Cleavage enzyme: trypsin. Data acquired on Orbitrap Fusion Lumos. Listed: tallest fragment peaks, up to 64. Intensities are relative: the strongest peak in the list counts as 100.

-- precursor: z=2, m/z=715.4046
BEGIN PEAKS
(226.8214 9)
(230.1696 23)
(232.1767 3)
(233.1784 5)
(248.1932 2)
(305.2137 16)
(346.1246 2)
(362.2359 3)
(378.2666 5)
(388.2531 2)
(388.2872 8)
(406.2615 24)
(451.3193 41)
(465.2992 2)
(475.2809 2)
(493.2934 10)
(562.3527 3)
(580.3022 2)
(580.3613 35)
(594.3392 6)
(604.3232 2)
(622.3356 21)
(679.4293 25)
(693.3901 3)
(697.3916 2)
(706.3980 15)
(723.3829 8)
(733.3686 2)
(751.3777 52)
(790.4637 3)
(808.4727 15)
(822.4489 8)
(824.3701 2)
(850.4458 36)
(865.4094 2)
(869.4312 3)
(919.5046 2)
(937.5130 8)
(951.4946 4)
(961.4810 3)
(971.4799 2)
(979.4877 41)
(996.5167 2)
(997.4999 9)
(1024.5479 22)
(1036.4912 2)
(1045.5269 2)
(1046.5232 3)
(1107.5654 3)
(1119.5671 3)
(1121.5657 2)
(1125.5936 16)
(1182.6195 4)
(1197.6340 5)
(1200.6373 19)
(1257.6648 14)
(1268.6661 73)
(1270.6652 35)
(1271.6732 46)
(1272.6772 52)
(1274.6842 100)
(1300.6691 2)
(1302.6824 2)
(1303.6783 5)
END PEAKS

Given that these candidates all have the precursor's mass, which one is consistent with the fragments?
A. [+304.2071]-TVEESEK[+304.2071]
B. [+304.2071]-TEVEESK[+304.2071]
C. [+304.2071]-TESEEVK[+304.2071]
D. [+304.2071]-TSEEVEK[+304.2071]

Answer: D ([+304.2071]-TSEEVEK[+304.2071]).

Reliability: 0.99
Labelled peaks: 751.3777 b4, 979.4877 b6, 451.3193 y1, 850.4458 b5, 580.3613 y2, 679.4293 y3, 406.2615 b1, 1024.5479 y6, 622.3356 b3, 305.2137 intact tag, 808.4727 y4, 706.3980 p-H2O^2, 493.2934 b2, 723.3829 a4, 822.4489 a5, 937.5130 y5, 594.3392 a3, 378.2666 a1, 951.4946 a6, 790.4637 y4-H2O, 562.3527 y2-H2O, 961.4810 b6-H2O, 475.2809 b2-H2O, 604.3232 b3-H2O, 465.2992 a2, 346.1246 int. SEE, 733.3686 b4-H2O, 919.5046 y5-H2O